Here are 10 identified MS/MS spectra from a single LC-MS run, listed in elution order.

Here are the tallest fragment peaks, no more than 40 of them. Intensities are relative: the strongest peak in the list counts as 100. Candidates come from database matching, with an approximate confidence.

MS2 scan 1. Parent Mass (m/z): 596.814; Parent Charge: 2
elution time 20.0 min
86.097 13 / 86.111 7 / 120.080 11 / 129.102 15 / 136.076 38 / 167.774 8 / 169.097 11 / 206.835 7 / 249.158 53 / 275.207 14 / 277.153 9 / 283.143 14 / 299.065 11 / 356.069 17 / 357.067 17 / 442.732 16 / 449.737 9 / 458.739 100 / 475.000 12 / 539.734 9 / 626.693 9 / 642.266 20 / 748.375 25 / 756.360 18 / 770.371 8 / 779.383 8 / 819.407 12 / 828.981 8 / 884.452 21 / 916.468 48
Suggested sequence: YLPATEQDKK
How sure: strong
Elemental formula: C53H85N13O18
Bonds covered: 4 of 9
Species: Bacillus atrophaeus
Explained peaks: imm. L/I 86.097 | y1-H2O+ 129.102 | imm. Y 136.076 | PA internal 169.097 | a2+ 249.158 | y2+ 275.207 | b2+ 277.153 | y8-H2O++ 449.737 | y8++ 458.739 | PATEQD internal 642.266 | y6+ 748.375 | y7+ 819.407 | y8+ 916.468

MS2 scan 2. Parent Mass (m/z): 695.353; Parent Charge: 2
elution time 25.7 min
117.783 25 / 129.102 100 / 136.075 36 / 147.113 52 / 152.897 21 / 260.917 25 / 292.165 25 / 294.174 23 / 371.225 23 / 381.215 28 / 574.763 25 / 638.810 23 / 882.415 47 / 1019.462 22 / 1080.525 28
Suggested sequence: LKEHGLESDAYK
How sure: very strong
Elemental formula: C61H96N16O21
Bonds covered: 7 of 11
Species: Bacillus atrophaeus
Explained peaks: y1-H2O+ 129.102 | imm. Y 136.075 | y1+ 147.113 | y2-H2O+ 292.165 | b3+ 371.225 | y3+ 381.215 | y10++ 574.763 | y11++ 638.810 | y8+ 882.415 | y9+ 1019.462 | b10+ 1080.525

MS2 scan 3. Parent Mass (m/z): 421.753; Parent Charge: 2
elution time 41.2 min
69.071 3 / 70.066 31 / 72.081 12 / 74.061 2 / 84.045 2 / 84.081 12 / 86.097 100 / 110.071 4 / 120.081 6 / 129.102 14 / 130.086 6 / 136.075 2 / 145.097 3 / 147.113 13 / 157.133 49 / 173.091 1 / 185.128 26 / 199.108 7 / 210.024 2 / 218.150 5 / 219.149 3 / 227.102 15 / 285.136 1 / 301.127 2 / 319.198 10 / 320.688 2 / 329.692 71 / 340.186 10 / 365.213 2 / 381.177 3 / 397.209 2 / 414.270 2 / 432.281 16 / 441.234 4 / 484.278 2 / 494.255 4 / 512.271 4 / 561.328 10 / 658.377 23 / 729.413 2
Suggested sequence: IAPELTAK
How sure: very strong
Elemental formula: C38H67N9O12
Bonds covered: 7 of 7
Species: Bacillus atrophaeus
Explained peaks: imm. P 70.066 | imm. T 74.061 | imm. E-H2O 84.045 | imm. K-NH3 84.081 | imm. L/I 86.097 | y1-H2O+ 129.102 | y1-NH3+ 130.086 | TA-CO internal 145.097 | y1+ 147.113 | a2+ 157.133 | TA internal 173.091 | b2+ 185.128 | PE-CO internal 199.108 | y2+ 218.150 | PE internal 227.102 | y3+ 319.198 | y6-H2O++ 320.688 | y6++ 329.692 | PEL internal 340.186 | y7++ 365.213 | y4-H2O+ 414.270 | y4+ 432.281 | PELT internal 441.234 | PELTA internal 512.271 | y5+ 561.328 | y6+ 658.377 | y7+ 729.413

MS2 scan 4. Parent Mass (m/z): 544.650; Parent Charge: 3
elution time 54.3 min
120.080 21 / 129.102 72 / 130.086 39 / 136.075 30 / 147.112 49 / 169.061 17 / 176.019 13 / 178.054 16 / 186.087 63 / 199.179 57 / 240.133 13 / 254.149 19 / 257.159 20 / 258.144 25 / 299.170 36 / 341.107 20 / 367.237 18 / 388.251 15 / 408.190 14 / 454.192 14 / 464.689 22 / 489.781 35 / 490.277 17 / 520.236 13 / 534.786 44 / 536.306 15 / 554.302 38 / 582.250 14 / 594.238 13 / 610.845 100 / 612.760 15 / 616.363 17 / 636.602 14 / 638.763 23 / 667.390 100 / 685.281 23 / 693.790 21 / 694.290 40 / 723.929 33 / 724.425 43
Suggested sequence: ANLLIESRPVLHNR
How sure: strong
Elemental formula: C71H122N24O20
Bonds covered: 5 of 13
Species: Bacillus atrophaeus
Explained peaks: b2-NH3+ 169.061 | b2+ 186.087 | b3+ 299.170 | y8++ 489.781 | y9++ 554.302 | y10++ 610.845 | y11++ 667.390 | y12++ 723.929 | y12++ iso1 724.425

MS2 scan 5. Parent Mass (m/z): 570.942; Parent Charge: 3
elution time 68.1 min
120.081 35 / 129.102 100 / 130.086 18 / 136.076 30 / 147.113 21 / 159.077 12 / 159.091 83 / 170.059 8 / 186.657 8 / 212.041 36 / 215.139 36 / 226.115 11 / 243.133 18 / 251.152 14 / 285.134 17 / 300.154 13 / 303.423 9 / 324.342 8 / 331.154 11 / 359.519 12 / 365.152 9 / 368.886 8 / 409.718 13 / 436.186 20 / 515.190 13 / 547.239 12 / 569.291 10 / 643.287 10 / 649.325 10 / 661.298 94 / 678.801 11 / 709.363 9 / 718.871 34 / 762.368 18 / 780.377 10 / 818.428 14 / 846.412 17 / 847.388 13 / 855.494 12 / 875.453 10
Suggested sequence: ELIHFSHWPQC[Carbamidomethyl]EK
How sure: strong
Elemental formula: C78H111N21O21S
Bonds covered: 4 of 12
Species: Bacillus atrophaeus
Explained peaks: imm. F 120.081 | y1-H2O+ 129.102 | y1-NH3+ 130.086 | y1+ 147.113 | imm. W 159.091 | a2+ 215.139 | b2+ 243.133 | IH internal 251.152 | HF internal 285.134 | y5++ 331.154 | y3+ 436.186 | PQC[Carbamidomethyl]E internal 515.190 | y5-H2O+ 643.287 | y5+ 661.298 | b6-H2O+ 709.363

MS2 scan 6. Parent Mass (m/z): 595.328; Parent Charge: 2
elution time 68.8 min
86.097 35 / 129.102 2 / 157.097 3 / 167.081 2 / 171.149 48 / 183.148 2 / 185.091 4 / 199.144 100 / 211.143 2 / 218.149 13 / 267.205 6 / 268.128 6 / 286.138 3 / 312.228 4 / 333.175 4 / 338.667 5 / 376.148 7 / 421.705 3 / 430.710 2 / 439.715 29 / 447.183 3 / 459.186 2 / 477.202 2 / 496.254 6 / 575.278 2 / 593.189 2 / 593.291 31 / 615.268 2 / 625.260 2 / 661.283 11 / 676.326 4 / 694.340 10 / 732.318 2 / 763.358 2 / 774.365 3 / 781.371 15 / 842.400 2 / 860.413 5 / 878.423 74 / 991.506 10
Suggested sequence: VVIPSTPYDAK
How sure: very strong
Elemental formula: C55H88N12O17
Bonds covered: 7 of 10
Species: Bacillus atrophaeus
Explained peaks: imm. L/I 86.097 | y1-H2O+ 129.102 | PS-CO internal 157.097 | PS-H2O internal 167.081 | a2+ 171.149 | IP-CO internal 183.148 | PS internal 185.091 | b2+ 199.144 | IP internal 211.143 | y2+ 218.149 | PST-H2O internal 268.128 | PST internal 286.138 | b3+ 312.228 | y3+ 333.175 | y6-H2O++ 338.667 | PYD internal 376.148 | y8-H2O++ 430.710 | y8++ 439.715 | PYDA internal 447.183 | y9++ 496.254 | y5-H2O+ 575.278 | y5+ 593.291 | PSTPYD internal 661.283 | y6-H2O+ 676.326 | y6+ 694.340 | y7-H2O+ 763.358 | y7+ 781.371 | y8-H2O+ 860.413 | y8+ 878.423 | y9+ 991.506

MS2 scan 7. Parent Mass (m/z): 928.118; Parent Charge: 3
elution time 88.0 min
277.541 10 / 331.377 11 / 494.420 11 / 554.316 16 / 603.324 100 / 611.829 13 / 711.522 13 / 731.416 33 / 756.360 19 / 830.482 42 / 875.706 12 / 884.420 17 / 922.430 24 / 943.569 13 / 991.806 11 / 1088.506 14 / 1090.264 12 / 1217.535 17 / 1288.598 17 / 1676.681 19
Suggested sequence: GEEANRVQGFEAGTDDYIVKPFSPR
How sure: strong
Elemental formula: C122H184N34O41
Bonds covered: 9 of 24
Species: Bacillus atrophaeus
Explained peaks: y5+ 603.324 | y6+ 731.416 | b7+ 756.360 | y7+ 830.482 | b8+ 884.420 | prec-NH3+++ 922.430 | y8+ 943.569 | b10+ 1088.506 | b11+ 1217.535 | b12+ 1288.598

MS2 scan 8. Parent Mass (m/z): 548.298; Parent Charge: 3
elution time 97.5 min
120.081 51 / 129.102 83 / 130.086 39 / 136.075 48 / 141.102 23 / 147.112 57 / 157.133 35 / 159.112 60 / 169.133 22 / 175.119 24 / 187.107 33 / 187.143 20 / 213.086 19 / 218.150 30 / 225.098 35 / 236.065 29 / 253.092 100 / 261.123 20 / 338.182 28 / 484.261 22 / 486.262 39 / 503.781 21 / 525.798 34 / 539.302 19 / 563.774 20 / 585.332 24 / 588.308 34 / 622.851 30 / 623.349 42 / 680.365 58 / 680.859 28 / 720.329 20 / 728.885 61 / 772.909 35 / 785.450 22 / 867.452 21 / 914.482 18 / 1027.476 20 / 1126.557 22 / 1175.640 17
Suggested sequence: VSPDFPRDVAEVIAK
How sure: strong
Elemental formula: C74H119N19O23
Bonds covered: 5 of 14
Species: Bacillus atrophaeus
Explained peaks: imm. F 120.081 | y1-H2O+ 129.102 | y1-NH3+ 130.086 | y1+ 147.112 | a2+ 159.112 | b2+ 187.107 | y2+ 218.150 | y13+++ 486.262 | y11++ 622.851 | y11++ iso1 623.349 | y12++ 680.365 | y13++ 728.885

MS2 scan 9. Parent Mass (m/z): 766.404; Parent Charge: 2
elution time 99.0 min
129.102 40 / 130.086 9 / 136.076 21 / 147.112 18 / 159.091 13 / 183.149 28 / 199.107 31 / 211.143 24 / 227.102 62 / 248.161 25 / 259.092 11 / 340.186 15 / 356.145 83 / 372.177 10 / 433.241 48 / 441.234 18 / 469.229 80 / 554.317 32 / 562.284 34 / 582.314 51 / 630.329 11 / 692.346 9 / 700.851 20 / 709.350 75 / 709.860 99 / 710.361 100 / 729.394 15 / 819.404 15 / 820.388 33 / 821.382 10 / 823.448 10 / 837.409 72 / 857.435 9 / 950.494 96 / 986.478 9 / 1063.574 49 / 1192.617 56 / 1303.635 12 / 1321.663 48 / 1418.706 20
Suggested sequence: IPEELLQFEGQTK
How sure: very strong
Elemental formula: C69H110N16O23
Bonds covered: 11 of 12
Species: Bacillus atrophaeus
Explained peaks: y1-H2O+ 129.102 | y1-NH3+ 130.086 | y1+ 147.112 | a2+ 183.149 | PE-CO internal 199.107 | b2+ 211.143 | PE internal 227.102 | y2+ 248.161 | EE internal 259.092 | b3+ 340.186 | PEE internal 356.145 | EEL internal 372.177 | y4+ 433.241 | a4+ 441.234 | b4+ 469.229 | a5+ 554.317 | y5+ 562.284 | b5+ 582.314 | y12-H2O++ 700.851 | y6+ 709.350 | y12++ 709.860 | y12++ iso1 710.361 | y7-H2O+ 819.404 | y7-NH3+ 820.388 | b7+ 823.448 | y7+ 837.409 | y8+ 950.494 | y9+ 1063.574 | y10+ 1192.617 | y11-H2O+ 1303.635 | y11+ 1321.663 | y12+ 1418.706

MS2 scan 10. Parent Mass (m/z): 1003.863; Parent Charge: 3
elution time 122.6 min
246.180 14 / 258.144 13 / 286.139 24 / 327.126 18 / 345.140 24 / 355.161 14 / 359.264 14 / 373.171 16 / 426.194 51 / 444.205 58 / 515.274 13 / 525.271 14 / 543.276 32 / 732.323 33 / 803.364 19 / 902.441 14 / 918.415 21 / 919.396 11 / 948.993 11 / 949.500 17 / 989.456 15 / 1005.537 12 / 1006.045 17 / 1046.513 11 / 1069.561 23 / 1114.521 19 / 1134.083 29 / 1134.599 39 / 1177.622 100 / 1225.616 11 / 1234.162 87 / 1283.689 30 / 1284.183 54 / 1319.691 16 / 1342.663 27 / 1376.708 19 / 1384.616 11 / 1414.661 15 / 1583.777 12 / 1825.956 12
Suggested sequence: SAVDAVISEQLAYFLEENRETATLLVK
How sure: strong
Elemental formula: C134H217N33O45
Bonds covered: 12 of 26
Species: Bacillus atrophaeus
Explained peaks: y2+ 246.180 | b3+ 258.144 | AVD internal 286.139 | SEQ-H2O internal 327.126 | SEQ internal 345.140 | b4-H2O+ 355.161 | y3+ 359.264 | b4+ 373.171 | b5-H2O+ 426.194 | b5+ 444.205 | b6-H2O+ 525.271 | b6+ 543.276 | y16++ 948.993 | y16++ iso1 949.500 | y17++ 1005.537 | y17++ iso1 1006.045 | y18++ 1069.561 | y19++ 1134.083 | y20++ 1177.622 | y21-NH3++ 1225.616 | y21++ 1234.162 | y22++ 1283.689 | y22++ iso1 1284.183 | y24++ 1376.708 | y15+ 1825.956

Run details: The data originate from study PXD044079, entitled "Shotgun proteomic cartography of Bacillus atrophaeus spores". organism=Bacillus atrophaeus ATCC 9372. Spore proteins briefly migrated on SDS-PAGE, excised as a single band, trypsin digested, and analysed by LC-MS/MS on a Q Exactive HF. Sample conditions: strain: ATCC 9372; material: spores; extract: SDS-PAGE single band, trypsin digest. The proteins were cleaved with trypsin. The mass spectrometer used for acquisition was Q Exactive HF.